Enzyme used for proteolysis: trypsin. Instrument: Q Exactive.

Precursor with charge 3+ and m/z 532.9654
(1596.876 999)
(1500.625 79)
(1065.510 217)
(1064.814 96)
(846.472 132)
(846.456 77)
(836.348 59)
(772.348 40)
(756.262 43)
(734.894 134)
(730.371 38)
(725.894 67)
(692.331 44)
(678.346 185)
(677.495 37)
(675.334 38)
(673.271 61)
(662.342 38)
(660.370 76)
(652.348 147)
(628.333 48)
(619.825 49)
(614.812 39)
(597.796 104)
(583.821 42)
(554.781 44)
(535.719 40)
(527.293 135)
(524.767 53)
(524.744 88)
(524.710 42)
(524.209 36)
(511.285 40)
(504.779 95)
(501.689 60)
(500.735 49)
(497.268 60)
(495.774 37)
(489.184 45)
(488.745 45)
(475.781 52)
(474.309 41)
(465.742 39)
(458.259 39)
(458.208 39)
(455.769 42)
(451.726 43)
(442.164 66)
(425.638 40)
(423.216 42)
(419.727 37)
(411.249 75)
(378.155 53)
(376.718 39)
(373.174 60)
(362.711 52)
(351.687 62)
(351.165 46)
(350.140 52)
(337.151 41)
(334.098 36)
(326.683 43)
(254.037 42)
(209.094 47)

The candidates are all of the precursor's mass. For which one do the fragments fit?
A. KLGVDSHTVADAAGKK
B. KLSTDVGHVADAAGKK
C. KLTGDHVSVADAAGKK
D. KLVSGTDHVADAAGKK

Option: C; peptide: KLTGDHVSVADAAGKK.

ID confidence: almost certain, 99%
Annotated peaks: internal SVAD (373.174) | b8++ (419.727) | y5+ (474.309) | b10-H2O++ (495.774) | b10++ (504.779) | prec-NH3+++ (527.293) | b6+ (652.348) | y7+ (660.370) | y14++ (678.346) | b15++ (725.894) | y15++ (734.894) | y9+ (846.472) | prec+ (1596.876)